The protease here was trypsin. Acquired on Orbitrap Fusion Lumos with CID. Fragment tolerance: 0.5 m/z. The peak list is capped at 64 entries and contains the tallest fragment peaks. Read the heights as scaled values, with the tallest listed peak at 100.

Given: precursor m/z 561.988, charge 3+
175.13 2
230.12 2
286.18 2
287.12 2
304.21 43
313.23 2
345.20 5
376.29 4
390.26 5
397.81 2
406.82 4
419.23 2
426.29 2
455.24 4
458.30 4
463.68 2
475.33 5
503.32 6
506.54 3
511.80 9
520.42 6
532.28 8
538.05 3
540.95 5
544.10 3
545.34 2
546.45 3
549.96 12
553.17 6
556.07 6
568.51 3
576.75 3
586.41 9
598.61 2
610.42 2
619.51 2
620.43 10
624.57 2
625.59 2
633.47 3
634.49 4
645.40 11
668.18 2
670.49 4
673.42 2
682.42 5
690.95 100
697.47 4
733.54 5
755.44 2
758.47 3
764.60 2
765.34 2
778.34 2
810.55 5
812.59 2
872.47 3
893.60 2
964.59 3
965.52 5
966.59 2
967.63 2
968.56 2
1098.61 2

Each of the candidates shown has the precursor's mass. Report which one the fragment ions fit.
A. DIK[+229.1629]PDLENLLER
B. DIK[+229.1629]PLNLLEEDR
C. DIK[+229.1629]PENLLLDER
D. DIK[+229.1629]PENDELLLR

The answer is C, DIK[+229.1629]PENLLLDER. Count of matched b and y ions: 9 for A, 9 for B, 18 for C and 10 for D.

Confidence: confident
Assignments: 175.13 = y1, 304.21 = y2, 419.23 = y3, 532.28 = y4, 645.40 = y5, 758.47 = y6, 872.47 = y7, 1098.61 = y9, 549.96 = y9 2+, 586.41 = b3, 812.59 = b5, 520.42 = b7 2+, 633.47 = b9 2+, 690.95 = b10 2+, 755.44 = b11 2+, 511.80 = b7-NH3 2+ or b7-H2O 2+